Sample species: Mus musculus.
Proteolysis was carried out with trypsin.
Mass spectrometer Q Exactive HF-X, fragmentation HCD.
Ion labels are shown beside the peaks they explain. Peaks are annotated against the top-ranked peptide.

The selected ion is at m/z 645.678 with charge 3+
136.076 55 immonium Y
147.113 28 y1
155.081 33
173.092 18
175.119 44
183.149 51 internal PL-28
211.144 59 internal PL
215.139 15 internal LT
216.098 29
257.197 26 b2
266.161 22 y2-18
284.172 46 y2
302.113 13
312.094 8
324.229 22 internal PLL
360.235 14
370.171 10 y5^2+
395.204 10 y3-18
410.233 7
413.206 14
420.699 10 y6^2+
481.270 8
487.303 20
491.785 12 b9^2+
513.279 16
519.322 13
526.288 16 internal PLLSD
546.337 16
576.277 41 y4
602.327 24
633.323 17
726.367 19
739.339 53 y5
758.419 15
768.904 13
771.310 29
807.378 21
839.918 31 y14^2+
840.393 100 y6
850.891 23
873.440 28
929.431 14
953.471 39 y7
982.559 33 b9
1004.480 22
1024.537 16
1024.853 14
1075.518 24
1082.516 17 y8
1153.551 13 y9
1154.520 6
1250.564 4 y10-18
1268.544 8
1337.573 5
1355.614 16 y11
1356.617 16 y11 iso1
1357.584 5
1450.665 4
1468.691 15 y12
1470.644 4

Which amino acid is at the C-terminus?
Lysine [K].

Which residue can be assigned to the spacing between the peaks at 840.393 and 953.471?
The difference is 113.078, which corresponds to leucine or isoleucine (L/I), residue mass 113.084.

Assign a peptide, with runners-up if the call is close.
#1 KKPLLSDAELTYYEHK, 0.99
Likely co-fragmented peptide: NTAMDAQEALAR, 2+, precursor 645.81. Ions: y1 (175.119) | b2 (216.098) | y7 (758.419) | y8 (873.440) | y9 (1004.480) | y10 (1075.518)